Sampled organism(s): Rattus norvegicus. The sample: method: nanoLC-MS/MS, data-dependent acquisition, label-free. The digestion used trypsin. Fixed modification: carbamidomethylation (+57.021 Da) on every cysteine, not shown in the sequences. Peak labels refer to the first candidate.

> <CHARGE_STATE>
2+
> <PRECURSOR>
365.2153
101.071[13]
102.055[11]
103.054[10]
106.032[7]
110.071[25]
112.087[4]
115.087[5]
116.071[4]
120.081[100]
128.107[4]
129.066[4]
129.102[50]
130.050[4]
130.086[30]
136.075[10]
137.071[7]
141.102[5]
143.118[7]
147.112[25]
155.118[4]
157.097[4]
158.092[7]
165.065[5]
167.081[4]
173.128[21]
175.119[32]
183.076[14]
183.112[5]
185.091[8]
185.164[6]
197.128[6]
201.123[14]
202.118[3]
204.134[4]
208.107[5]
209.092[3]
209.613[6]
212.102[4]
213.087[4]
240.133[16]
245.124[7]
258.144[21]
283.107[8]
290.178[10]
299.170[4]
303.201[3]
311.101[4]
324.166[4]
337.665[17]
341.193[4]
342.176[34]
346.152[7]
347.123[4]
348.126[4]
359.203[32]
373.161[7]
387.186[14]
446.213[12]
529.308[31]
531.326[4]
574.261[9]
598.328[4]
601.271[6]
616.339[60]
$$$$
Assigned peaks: y1 +R 175.119 | y3 +PS 359.203 | y5 +GI 529.308 | y6 +S 616.339 | b2 +IS 201.123 | b3 +G 258.144 | y1-NH3 158.092 | y2-NH3 245.124 | y3-H2O 341.193 | y3-NH3 342.176 | y6-H2O 598.328 | b2-H2O 183.112 | b3-H2O 240.133 | a2 173.128 | immonium R-NH3 112.087
Sequence: ISGIPSR
Reliability: confident
Other contenders: none
Monoisotopic mass: 728.4181 Da
Error: -2.8 ppm
Share of listed intensity explained: 36%
Observed mass: 728.416 Da
Specificity: one end was not made by the enzyme